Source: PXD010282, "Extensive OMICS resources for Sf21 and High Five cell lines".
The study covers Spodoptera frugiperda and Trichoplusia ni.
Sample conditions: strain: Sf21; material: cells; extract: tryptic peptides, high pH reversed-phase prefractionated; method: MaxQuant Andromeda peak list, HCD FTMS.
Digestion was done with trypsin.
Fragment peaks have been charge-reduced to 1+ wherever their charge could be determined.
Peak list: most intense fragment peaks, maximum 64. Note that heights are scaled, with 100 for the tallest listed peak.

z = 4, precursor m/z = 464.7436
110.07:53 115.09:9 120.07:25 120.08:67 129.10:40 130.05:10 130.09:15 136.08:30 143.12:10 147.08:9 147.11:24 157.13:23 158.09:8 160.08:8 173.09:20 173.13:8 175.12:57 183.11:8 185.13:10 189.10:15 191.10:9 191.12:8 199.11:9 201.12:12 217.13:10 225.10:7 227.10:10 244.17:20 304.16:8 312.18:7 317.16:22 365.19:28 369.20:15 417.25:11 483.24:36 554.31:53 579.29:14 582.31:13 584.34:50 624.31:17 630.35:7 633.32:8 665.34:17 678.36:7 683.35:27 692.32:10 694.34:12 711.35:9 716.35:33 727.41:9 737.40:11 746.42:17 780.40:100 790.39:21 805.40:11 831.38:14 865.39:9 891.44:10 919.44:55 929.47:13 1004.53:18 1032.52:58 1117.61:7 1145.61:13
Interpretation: AGVHRPGDELLEVNGHR
Probability correct: 99%
Alternatives: none
PTMs: none | Precursor mass error: +0.2 ppm | Share of listed intensity explained: 31% | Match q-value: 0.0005 | Source protein: Patj homolog (LOC118276359, A0A2H1WVM7) | Neutral mass: 1854.945 Da | Order not shown by the fragments: A1-H4, R5-D8
Assignments:
mz,ion
110.07,imm(H)
158.09,y(1)-NH3
175.12,y(1)
312.18,y(2)
365.19,b(4)
369.20,y(3)
483.24,y(4)
582.31,y(5)
678.36,b(13)-H2O 2+
711.35,y(6)
790.39,b(8)
919.44,b(9)
1004.53,a(10)
1032.52,b(10)
1117.61,a(11)
1145.61,b(11)